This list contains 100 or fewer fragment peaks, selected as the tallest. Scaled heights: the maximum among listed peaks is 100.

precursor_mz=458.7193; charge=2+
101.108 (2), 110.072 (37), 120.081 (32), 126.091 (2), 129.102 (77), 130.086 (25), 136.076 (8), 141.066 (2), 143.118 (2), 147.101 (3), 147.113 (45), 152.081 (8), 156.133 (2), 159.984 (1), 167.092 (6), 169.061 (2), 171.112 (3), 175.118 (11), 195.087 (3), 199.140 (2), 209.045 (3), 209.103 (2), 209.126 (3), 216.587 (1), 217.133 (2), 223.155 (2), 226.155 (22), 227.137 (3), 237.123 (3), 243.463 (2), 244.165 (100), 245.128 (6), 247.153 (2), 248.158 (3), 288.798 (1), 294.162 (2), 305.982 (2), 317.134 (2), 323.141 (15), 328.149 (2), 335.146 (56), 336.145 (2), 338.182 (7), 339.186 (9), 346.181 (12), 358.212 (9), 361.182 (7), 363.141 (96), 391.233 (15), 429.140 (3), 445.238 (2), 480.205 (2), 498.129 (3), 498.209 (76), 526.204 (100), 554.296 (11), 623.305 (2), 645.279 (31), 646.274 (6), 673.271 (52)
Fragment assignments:
| m/z | ion |
|---|---|
| 101.108 | immonium K |
| 110.072 | immonium H |
| 120.081 | immonium F |
| 129.102 | y1-18 |
| 130.086 | y1-17 |
| 136.076 | immonium Y |
| 141.066 | a2 |
| 147.113 | y1 |
| 167.092 | internal GH-28 |
| 169.061 | b2 |
| 195.087 | internal GH |
| 217.133 | internal FP-28 |
| 226.155 | y2-18 |
| 227.137 | y2-17 |
| 244.165 | y2 |
| 245.128 | internal FP |
| 335.146 | a4 |
| 346.181 | y5^2+ |
| 363.141 | b4 |
| 391.233 | y3 |
| 498.209 | a5 |
| 526.204 | b5 |
| 554.296 | y4 |
| 645.279 | a6 |
| 673.271 | b6 |
Putative peptide: [Gln->pyro-Glu]-QGGHYFPK - very strong, 99%
Modifications: cyclisation to pyroglutamate on the N-terminus
Molecular formula: C44H57N11O11
Calculated mass: 915.4239 Da
Intensity explained: 86%
Bond coverage: 6 of 7
Source protein: Glycine amidinotransferase, mitochondrial (GATM, P50440)
Protein's organism: Homo sapiens
Measured neutral mass: 915.424 Da
Residues whose order the peaks leave open: Q1-G2

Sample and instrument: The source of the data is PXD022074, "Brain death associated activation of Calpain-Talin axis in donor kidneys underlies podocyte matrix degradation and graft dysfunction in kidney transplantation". Organism of origin: Homo sapiens. Recorded for this sample: run type: fraction series; material: kidney cortex biopsy, pooled; fraction: gel slice 14. Proteins were proteolysed with trypsin. Recorded on Q Exactive HF.